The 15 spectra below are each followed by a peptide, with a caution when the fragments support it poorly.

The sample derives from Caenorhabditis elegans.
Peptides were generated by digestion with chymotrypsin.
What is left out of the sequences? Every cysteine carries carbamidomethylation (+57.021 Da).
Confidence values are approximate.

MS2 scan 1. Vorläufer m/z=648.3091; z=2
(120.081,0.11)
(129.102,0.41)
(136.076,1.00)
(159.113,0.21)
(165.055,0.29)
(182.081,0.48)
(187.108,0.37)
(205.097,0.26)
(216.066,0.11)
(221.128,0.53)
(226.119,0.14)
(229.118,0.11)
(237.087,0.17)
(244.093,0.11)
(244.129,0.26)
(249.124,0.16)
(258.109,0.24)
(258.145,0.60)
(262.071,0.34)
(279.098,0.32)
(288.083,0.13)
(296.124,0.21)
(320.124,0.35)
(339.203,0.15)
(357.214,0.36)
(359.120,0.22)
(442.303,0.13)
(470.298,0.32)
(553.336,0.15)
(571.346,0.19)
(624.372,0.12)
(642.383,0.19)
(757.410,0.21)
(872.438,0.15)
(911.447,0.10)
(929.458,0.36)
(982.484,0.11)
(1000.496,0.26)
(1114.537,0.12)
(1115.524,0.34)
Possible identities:
#1 KDLLTADDGANY, probability 0.99
Modifications: none; Elemental formula: C55H86N14O22; Backbone bonds with an ion: 10 of 11; Protein match: Probable aconitate hydratase, mitochondrial (aco-2, P34455)
Fragment assignments: 136.076 [imm(Y)]; 182.081 [y1]; 226.119 [b2-H2O]; 229.118 [internal-DL]; 244.093 [internal-DGA]; 244.129 [b2]; 279.098 [y2-NH3]; 288.083 [internal-DDG]; 296.124 [y2]; 339.203 [b3-H2O]; 357.214 [b3]; 359.120 [internal-ADDG]; 442.303 [a4]; 470.298 [b4]; 553.336 [b5-H2O]; 571.346 [b5]; 624.372 [b6-H2O]; 642.383 [b6]; 757.410 [b7]; 872.438 [b8]; 911.447 [b9-H2O]; 929.458 [b9]; 982.484 [b10-H2O]; 1000.496 [b10]; 1114.537 [b11]

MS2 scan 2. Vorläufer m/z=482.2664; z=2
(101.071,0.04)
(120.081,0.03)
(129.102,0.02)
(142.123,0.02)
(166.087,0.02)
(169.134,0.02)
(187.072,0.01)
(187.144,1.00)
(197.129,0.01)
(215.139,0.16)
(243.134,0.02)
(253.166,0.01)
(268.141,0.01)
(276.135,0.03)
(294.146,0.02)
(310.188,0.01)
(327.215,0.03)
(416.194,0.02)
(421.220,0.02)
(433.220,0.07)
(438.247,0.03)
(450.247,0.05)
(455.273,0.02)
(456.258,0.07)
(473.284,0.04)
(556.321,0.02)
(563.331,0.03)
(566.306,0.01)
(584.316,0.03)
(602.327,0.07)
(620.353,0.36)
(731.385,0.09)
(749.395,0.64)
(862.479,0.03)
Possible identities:
#1 TLEGIRQF, probability 0.99
Modifications: none; Elemental formula: C43H70N12O13; Backbone bonds with an ion: 7 of 7
Fragment assignments: 101.071 [imm(Q)]; 120.081 [imm(F)]; 166.087 [y1]; 187.072 [internal-EG]; 187.144 [a2]; 197.129 [b2-H2O]; 215.139 [b2]; 243.134 [internal-LE]; 276.135 [y2-H2O]; 294.146 [y2]; 327.215 [internal-GIR]; 433.220 [y3-NH3]; 450.247 [y3]; 455.273 [internal-GIRQ]; 456.258 [internal-EGIR]; 563.331 [y4]; 620.353 [y5]; 731.385 [y6-H2O]; 749.395 [y6]; 862.479 [y7]

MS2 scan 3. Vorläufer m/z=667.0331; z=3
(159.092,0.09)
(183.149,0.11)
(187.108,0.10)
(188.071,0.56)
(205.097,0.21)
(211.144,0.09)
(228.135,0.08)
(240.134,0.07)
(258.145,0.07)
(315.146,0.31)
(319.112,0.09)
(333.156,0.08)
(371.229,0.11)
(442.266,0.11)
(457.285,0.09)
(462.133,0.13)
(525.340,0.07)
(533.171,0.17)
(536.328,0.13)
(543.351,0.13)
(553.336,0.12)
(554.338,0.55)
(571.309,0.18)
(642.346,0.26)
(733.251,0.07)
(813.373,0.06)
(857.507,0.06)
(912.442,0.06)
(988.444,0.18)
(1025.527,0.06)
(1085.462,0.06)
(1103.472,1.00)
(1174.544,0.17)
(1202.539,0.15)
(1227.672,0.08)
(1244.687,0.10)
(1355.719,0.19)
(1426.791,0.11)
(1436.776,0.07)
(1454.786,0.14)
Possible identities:
#1 KTVTIADKPSADQVLVQW, probability 0.90
Modifications: none; Elemental formula: C90H147N23O28; Backbone bonds with an ion: 6 of 17; Protein match: Enoyl-[acyl-carrier-protein] reductase, mitochondrial (W09H1.5, O45903)
Fragment assignments: 159.092 [imm(W)]; 205.097 [y1]; 315.146 [y2-H2O]; 333.156 [y2]; 525.340 [b5-H2O]; 543.351 [b5]; 857.507 [b8]; 1355.719 [b13]; 1426.791 [a14]; 1436.776 [b14-H2O]; 1454.786 [b14]

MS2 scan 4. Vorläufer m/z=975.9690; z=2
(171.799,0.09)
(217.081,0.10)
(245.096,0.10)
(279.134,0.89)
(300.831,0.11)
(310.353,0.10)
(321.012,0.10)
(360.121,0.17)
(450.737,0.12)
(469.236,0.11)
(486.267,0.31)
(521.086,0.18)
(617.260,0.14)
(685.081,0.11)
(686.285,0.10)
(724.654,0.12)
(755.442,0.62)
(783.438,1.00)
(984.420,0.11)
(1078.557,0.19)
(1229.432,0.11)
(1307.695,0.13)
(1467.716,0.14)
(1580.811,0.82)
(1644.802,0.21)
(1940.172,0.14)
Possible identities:
#1 SRLEPSIPM[Oxidation]DTGVCIPY, probability 0.60
Fragment assignments: 279.134 [y2]; 360.121 [internal-PM[Oxidation]D]; 469.236 [b4-NH3]; 486.267 [b4]; 617.260 [internal-PM[Oxidation]DTGV]; 755.442 [a7]; 783.438 [b7]; 1078.557 [b10-CH4SO]

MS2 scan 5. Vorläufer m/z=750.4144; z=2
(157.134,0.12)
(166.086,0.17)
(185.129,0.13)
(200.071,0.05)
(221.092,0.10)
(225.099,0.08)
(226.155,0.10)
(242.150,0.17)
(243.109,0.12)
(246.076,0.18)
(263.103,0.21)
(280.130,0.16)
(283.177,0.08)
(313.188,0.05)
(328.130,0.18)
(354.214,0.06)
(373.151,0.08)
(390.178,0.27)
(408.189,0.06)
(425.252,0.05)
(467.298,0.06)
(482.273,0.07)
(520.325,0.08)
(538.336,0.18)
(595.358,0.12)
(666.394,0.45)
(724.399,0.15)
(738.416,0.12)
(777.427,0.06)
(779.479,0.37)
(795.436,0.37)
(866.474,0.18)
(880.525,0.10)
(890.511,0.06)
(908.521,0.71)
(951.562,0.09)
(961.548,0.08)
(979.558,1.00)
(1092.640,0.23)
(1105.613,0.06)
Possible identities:
#1 IAGPKAQIEAIQNF, probability 0.99
Modifications: none; Elemental formula: C68H110N18O20; Backbone bonds with an ion: 11 of 13; Protein match: Aspartic protease 4 (asp-4, Q21966)
Fragment assignments: 157.134 [a2]; 166.086 [y1]; 185.129 [b2]; 226.155 [internal-PK]; 242.150 [b3]; 243.109 [internal-QN]; 263.103 [y2-NH3]; 280.130 [y2]; 283.177 [internal-GPK]; 313.188 [internal-AQI]; 354.214 [internal-AGPK]; 390.178 [y3-H2O]; 408.189 [y3]; 425.252 [internal-PKAQ]; 467.298 [b5]; 520.325 [b6-H2O]; 538.336 [b6]; 666.394 [b7]; 779.479 [b8]; 880.525 [a9]; 890.511 [b9-H2O]; 908.521 [b9]; 951.562 [a10]; 961.548 [b10-H2O]; 979.558 [b10]; 1092.640 [b11]

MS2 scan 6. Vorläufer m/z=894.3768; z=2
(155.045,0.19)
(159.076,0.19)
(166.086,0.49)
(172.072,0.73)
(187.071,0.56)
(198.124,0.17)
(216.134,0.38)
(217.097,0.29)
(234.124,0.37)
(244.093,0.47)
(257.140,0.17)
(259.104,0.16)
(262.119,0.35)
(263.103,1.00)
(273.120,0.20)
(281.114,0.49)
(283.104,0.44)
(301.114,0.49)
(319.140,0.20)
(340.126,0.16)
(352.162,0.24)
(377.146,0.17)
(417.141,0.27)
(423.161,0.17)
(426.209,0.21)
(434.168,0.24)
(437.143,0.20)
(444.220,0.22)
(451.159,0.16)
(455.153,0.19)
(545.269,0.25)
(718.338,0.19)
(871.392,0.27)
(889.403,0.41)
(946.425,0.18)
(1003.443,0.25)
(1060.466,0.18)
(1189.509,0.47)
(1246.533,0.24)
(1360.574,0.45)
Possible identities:
#1 GNSKGTSAGEGGGEGNFDF, probability 0.99
Modifications: none; Elemental formula: C73H106N22O31; Backbone bonds with an ion: 13 of 18; Protein match: Synaptonemal complex protein 4 (syp-4, Q9N5K3)
Fragment assignments: 155.045 [b2-NH3]; 159.076 [internal-GT]; 166.086 [y1]; 172.072 [b2]; 187.071 [internal-GE]; 198.124 [internal-SK-H2O]; 216.134 [internal-SK]; 234.124 [internal-NF-CO]; 244.093 [internal-GEG]; 259.104 [b3]; 262.119 [internal-NF]; 263.103 [y2-H2O]; 281.114 [y2]; 283.104 [internal-EGN-H2O]; 301.114 [internal-EGN]; 319.140 [internal-GNF]; 377.146 [internal-NFD]; 426.209 [b5-H2O]; 434.168 [internal-GNFD]; 444.220 [b5]; 545.269 [b6]; 871.392 [b10-H2O]; 889.403 [b10]; 946.425 [b11]; 1003.443 [b12]; 1060.466 [b13]; 1189.509 [b14]; 1246.533 [b15]; 1360.574 [b16]

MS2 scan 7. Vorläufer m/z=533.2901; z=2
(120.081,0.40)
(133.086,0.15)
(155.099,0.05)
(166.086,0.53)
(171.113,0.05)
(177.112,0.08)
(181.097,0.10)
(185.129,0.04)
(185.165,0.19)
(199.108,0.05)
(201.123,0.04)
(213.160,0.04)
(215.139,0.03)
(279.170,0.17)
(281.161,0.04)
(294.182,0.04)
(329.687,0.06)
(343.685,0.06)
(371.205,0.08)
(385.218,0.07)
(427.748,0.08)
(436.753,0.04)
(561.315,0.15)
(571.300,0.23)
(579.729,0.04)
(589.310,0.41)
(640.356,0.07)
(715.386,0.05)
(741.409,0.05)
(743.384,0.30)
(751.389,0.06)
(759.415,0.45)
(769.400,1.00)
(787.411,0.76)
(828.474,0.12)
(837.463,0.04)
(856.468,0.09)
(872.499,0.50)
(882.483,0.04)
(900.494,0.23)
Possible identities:
#1 EVRGFPTLF, probability 0.99
Modifications: none; Elemental formula: C51H76N12O13; Backbone bonds with an ion: 6 of 8; Protein match: Protein disulfide-isomerase (pdi-3, G5ED07)
Fragment assignments: 120.081 [imm(F)]; 166.086 [y1]; 171.113 [internal-PT-CO]; 181.097 [internal-PT-H2O]; 199.108 [internal-PT]; 201.123 [a2]; 215.139 [internal-TL]; 279.170 [y2]; 343.685 [b6^2]; 385.218 [b3]; 561.315 [a5]; 571.300 [b5-H2O]; 589.310 [b5]; 759.415 [a7]; 769.400 [b7-H2O]; 787.411 [b7]; 837.463 [y7]; 872.499 [a8]; 882.483 [b8-H2O]; 900.494 [b8]

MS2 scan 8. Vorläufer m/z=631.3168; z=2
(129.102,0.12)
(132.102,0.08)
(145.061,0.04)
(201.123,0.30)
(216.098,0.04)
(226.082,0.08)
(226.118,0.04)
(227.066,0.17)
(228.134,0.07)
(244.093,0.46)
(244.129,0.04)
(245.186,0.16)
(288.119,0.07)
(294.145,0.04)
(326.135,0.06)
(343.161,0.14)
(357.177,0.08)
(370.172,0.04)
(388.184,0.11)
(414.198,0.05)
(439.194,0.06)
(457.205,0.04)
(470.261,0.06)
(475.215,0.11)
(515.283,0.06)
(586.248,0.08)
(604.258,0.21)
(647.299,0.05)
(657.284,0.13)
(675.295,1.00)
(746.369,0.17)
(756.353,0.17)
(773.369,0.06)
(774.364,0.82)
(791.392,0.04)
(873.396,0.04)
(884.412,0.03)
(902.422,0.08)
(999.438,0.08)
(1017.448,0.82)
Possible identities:
#1 SGDKSEAVQDLL, probability 0.99
Modifications: none; Elemental formula: C52H88N14O22; Backbone bonds with an ion: 9 of 11; Protein match: Heat shock protein hsp-1 (hsp-1, P09446)
Fragment assignments: 132.102 [y1]; 145.061 [b2]; 216.098 [internal-QD-CO]; 228.134 [internal-VQ]; 244.093 [internal-QD]; 244.129 [internal-DK]; 245.186 [y2]; 288.119 [internal-SEA]; 343.161 [internal-VQD]; 357.177 [internal-QDL]; 370.172 [b4-H2O]; 388.184 [b4]; 414.198 [internal-AVQD]; 457.205 [b5-H2O]; 470.261 [y4-H2O]; 475.215 [b5]; 586.248 [b6-H2O]; 604.258 [b6]; 647.299 [a7]; 657.284 [b7-H2O]; 675.295 [b7]; 746.369 [a8]; 756.353 [b8-H2O]; 774.364 [b8]; 884.412 [b9-H2O]; 902.422 [b9]; 999.438 [b10-H2O]; 1017.448 [b10]

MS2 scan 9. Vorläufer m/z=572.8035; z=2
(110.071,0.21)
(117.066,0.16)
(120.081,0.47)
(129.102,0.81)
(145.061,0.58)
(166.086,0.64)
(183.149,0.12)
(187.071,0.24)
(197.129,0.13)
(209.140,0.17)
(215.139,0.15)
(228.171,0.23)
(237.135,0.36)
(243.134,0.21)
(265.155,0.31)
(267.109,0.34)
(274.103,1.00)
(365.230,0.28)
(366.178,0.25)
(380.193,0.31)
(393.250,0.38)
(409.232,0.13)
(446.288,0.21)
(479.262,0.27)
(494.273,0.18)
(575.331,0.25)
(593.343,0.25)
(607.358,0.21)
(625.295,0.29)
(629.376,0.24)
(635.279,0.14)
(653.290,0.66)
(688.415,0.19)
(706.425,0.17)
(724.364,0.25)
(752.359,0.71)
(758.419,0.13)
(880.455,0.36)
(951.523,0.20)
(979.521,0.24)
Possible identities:
#1 SGELEHVKVF, probability 0.99
Modifications: none; Elemental formula: C52H81N13O16; Backbone bonds with an ion: 8 of 9; Protein match: Pumilio domain-containing protein 12 (puf-12, Q09622)
Fragment assignments: 110.071 [imm(H)]; 117.066 [a2]; 120.081 [imm(F)]; 145.061 [b2]; 166.086 [y1]; 187.071 [internal-GE]; 209.140 [internal-HV-CO]; 215.139 [internal-EL-CO]; 228.171 [internal-VK]; 237.135 [internal-HV]; 243.134 [internal-EL]; 265.155 [y2]; 267.109 [internal-EH]; 274.103 [b3]; 365.230 [internal-HVK]; 366.178 [internal-EHV]; 380.193 [internal-LEH]; 393.250 [y3]; 479.262 [internal-LEHV]; 494.273 [internal-EHVK]; 625.295 [a6]; 629.376 [y5]; 635.279 [b6-H2O]; 653.290 [b6]; 724.364 [a7]; 752.359 [b7]; 758.419 [y6]; 880.455 [b8]; 951.523 [a9]; 979.521 [b9]

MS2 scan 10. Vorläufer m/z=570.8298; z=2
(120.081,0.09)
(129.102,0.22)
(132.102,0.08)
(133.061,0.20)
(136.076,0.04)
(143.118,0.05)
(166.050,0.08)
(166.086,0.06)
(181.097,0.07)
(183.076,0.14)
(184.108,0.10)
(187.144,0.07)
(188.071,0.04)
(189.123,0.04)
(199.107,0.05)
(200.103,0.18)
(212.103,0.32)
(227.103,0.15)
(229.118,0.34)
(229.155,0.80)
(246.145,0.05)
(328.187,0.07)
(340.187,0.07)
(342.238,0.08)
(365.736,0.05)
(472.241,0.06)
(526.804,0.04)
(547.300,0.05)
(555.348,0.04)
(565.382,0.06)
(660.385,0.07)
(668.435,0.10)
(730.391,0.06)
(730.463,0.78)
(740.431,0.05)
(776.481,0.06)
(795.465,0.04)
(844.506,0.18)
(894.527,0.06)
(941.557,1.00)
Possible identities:
#1 AQPNPVRIVF, probability 0.90
Modifications: none; Elemental formula: C53H85N15O13; Backbone bonds with an ion: 4 of 9; Protein match: Retinol dehydrogenase 13 (dhs-24, Q9U1Y6)
Fragment assignments: 120.081 [imm(F)]; 166.086 [y1]; 183.076 [b2-NH3]; 184.108 [internal-PN-CO]; 200.103 [b2]; 212.103 [internal-PN]; 365.736 [y6^2]; 565.382 [internal-PVRIV]; 730.463 [y6]; 844.506 [y7]; 941.557 [y8]

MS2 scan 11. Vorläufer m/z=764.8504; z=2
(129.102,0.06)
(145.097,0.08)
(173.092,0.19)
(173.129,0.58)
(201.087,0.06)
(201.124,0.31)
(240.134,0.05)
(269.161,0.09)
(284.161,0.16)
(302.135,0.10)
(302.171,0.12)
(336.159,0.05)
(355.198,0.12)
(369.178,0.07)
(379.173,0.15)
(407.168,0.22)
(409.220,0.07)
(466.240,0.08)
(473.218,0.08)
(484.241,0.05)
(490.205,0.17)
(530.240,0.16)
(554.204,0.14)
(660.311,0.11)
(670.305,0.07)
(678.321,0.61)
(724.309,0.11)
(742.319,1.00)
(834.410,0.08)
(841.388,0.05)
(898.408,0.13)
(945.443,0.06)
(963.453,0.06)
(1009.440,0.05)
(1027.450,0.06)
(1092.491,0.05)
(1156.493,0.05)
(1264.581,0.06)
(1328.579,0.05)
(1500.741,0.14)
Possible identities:
#1 TVTAEEGVPDGHM[Oxidation]GL, probability 0.90
Modifications: oxidation on M13; Elemental formula: C63H101N17O25S; Backbone bonds with an ion: 10 of 14
Fragment assignments: 145.097 [internal-TA-CO]; 173.092 [internal-TA]; 173.129 [a2]; 201.087 [internal-AE]; 201.124 [b2]; 284.161 [b3-H2O]; 302.135 [internal-TAE]; 302.171 [b3]; 336.159 [y3]; 355.198 [b4-H2O]; 369.178 [internal-GVPD]; 407.168 [internal-PDGH]; 409.220 [y4-CH4SO]; 466.240 [y5-CH4SO]; 473.218 [y4]; 484.241 [b5-H2O]; 530.240 [y5]; 554.204 [internal-PDGHM[Oxidation]]; 670.305 [b7-H2O]; 678.321 [y7-CH4SO]; 724.309 [y7-H2O]; 742.319 [y7]; 834.410 [y9-CH4SO]; 841.388 [y8]; 898.408 [y9]; 963.453 [y10-CH4SO]; 1009.440 [y10-H2O]; 1027.450 [y10]; 1092.491 [y11-CH4SO]; 1156.493 [y11]; 1264.581 [y13-CH4SO]; 1328.579 [y13]

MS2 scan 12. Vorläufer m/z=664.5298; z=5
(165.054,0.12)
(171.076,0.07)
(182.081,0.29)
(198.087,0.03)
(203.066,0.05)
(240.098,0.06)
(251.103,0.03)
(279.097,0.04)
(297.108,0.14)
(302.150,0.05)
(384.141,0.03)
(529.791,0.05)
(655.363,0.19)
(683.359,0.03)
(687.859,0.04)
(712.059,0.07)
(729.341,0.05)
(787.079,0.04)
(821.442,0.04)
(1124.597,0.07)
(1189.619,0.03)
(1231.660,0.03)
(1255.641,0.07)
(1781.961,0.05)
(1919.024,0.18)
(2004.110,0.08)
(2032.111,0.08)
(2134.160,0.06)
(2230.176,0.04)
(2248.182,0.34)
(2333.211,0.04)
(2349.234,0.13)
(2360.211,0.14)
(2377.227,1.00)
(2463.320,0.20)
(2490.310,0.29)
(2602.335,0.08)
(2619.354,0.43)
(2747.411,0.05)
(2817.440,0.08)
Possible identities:
#1 LRGRGDQTEIEKRIEHITDEIEQSTSDY, probability 0.90
Modifications: none; Elemental formula: C138H224N42O53; Backbone bonds with an ion: 13 of 27
Fragment assignments: 182.081 [y1]; 203.066 [internal-SD]; 279.097 [y2-H2O]; 297.108 [y2]; 384.141 [y3]; 655.363 [b6]; 1124.597 [b19^2]; 1255.641 [b11]; 1781.961 [b15]; 1919.024 [b16]; 2004.110 [a17]; 2032.111 [b17]; 2230.176 [b19-H2O]; 2248.182 [b19]; 2349.234 [a20]; 2360.211 [b20-NH3]; 2377.227 [b20]; 2490.310 [b21]; 2602.335 [b22-NH3]; 2619.354 [b22]; 2747.411 [b23]; 2817.440 [b24-NH3]

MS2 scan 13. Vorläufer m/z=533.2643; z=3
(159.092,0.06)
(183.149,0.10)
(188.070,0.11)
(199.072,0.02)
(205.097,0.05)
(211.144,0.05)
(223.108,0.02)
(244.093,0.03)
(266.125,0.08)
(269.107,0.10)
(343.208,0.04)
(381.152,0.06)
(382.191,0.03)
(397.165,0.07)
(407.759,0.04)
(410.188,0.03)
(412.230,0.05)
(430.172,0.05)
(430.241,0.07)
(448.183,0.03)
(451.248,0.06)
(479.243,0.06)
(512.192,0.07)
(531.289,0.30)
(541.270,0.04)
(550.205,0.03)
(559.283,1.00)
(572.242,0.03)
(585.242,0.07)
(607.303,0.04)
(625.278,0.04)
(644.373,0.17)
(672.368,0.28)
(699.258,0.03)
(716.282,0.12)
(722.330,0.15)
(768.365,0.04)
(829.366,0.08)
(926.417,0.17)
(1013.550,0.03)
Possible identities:
#1 RSVSELPIMHQDW, probability 0.99
Modifications: none; Elemental formula: C70H108N20O21S; Backbone bonds with an ion: 9 of 12
Fragment assignments: 159.092 [imm(W)]; 183.149 [internal-LP-CO]; 205.097 [y1]; 211.144 [internal-LP]; 244.093 [internal-QD]; 266.125 [internal-HQ]; 269.107 [internal-MH]; 343.208 [b3]; 381.152 [internal-HQD]; 382.191 [internal-IMH]; 397.165 [internal-MHQ]; 412.230 [b4-H2O]; 430.172 [y3-H2O]; 430.241 [b4]; 448.183 [y3]; 479.243 [internal-PIMH]; 512.192 [internal-MHQD]; 531.289 [a5]; 541.270 [b5-H2O]; 559.283 [b5]; 585.242 [y4]; 607.303 [internal-PIMHQ]; 644.373 [a6]; 672.368 [b6]; 699.258 [y5-NH3]; 716.282 [y5]; 722.330 [internal-PIMHQD]; 829.366 [y6]; 926.417 [y7]; 1013.550 [b9]

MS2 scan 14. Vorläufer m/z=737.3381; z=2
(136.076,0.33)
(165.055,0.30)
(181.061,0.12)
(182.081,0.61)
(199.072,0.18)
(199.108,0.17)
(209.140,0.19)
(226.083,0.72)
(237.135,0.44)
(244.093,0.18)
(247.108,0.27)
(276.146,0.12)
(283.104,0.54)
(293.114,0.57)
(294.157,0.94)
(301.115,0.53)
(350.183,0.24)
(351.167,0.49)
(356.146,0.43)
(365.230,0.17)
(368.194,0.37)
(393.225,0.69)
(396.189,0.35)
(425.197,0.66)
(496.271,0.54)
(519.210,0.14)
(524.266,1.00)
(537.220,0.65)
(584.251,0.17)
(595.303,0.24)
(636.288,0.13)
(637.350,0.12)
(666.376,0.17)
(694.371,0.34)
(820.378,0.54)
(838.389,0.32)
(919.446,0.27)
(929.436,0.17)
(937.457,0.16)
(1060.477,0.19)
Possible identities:
#1 ENGLMGVHVPEEY, probability 0.99
Modifications: none; Elemental formula: C64H96N16O22S; Backbone bonds with an ion: 7 of 12; Protein match: Short/branched chain specific acyl-CoA dehydrogenase, mitochondrial (acdh-1, H2KZG6)
Fragment assignments: 136.076 [imm(Y)]; 182.081 [y1]; 209.140 [internal-VH-CO]; 226.083 [b2-H2O]; 237.135 [internal-VH]; 244.093 [b2]; 283.104 [b3-H2O]; 293.114 [y2-H2O]; 294.157 [internal-GVH]; 301.115 [b3]; 356.146 [internal-PEE]; 393.225 [internal-GVHV]; 396.189 [b4-H2O]; 425.197 [internal-MGVH]; 519.210 [y4-H2O]; 537.220 [y4]; 584.251 [b6-H2O]; 636.288 [y5]; 820.378 [b8-H2O]; 838.389 [b8]; 919.446 [b9-H2O]; 929.436 [y8]; 937.457 [b9]; 1060.477 [y9]

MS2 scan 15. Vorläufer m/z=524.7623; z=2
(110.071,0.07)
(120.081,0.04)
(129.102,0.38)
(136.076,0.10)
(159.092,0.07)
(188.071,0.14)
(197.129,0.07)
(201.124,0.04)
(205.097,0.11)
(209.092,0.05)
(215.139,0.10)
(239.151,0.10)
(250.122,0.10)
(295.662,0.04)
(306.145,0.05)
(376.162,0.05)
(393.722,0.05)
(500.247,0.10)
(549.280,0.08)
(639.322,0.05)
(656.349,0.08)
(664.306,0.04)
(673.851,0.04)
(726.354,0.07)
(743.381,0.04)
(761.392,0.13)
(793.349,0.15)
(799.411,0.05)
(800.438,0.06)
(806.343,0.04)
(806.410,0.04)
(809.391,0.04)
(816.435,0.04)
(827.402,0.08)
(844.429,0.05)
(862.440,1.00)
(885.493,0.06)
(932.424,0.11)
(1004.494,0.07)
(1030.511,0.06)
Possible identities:
#1 VREDRSTW, probability 0.99
Modifications: none; Elemental formula: C44H69N15O15; Backbone bonds with an ion: 6 of 7; Protein match: Large ribosomal subunit protein uL10 (rplp-0, Q93572)
Fragment assignments: 159.092 [imm(W)]; 205.097 [y1]; 239.151 [b2-NH3]; 306.145 [y2]; 500.247 [b4]; 549.280 [y4]; 639.322 [b5-NH3]; 656.349 [b5]; 664.306 [y5]; 726.354 [b6-NH3]; 743.381 [b6]; 793.349 [y6]; 816.435 [a7]; 827.402 [b7-NH3]; 844.429 [b7]; 932.424 [y7-NH3]